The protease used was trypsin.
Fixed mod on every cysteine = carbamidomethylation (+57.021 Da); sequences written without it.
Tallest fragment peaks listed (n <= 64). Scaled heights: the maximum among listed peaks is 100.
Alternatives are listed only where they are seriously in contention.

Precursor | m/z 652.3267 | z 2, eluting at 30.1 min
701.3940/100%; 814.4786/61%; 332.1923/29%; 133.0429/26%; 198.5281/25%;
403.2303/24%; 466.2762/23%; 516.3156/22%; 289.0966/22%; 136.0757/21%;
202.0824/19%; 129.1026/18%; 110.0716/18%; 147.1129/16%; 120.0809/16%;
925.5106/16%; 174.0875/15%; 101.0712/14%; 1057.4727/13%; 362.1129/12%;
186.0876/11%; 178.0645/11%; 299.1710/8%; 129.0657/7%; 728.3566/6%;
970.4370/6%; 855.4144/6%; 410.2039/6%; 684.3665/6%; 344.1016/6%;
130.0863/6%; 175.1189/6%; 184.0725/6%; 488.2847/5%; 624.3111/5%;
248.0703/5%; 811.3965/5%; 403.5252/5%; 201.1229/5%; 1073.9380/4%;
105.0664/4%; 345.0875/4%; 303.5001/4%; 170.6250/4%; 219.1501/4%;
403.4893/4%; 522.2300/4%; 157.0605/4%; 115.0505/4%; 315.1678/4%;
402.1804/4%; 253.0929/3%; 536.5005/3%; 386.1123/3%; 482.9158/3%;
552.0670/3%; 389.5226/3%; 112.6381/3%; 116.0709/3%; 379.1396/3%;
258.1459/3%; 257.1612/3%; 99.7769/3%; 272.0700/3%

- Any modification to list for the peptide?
  No, none to report.

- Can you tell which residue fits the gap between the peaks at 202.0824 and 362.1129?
  A difference of 160.0305 is observed; it matches cysteine (C) with carbamidomethylation, residue mass 160.0306.

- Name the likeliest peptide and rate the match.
  NSCQIGQLAGQK (confidence 0.99)

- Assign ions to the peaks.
  147.1129 (y1), 332.1923 (y3), 403.2303 (y4), 516.3156 (y5), 701.3940 (y7), 814.4786 (y8), 202.0824 (b2), 362.1129 (b3), 129.1026 (y1-H2O), 130.0863 (y1-NH3), 257.1612 (y2-H2O), 258.1459 (y2-NH3), 315.1678 (y3-NH3), 684.3665 (y7-NH3), 925.5106 (y9-NH3), 184.0725 (b2-H2O), 344.1016 (b3-H2O), 345.0875 (b3-NH3), 174.0875 (a2), 129.0657 (AG internal), 186.0876 (GQ internal), 248.0703 (SC internal), 289.0966 (CQ internal), 299.1710 (QIG internal), 402.1804 (CQI internal), 101.0712 (immonium Q), 133.0429 (immonium C(cam))
Looks chimeric with: VFSDCGATPPPR (2+), giving 175.1189 (y1), 466.2762 (y4), 855.4144 (y8), 970.4370 (y9), 1057.4727 (y10)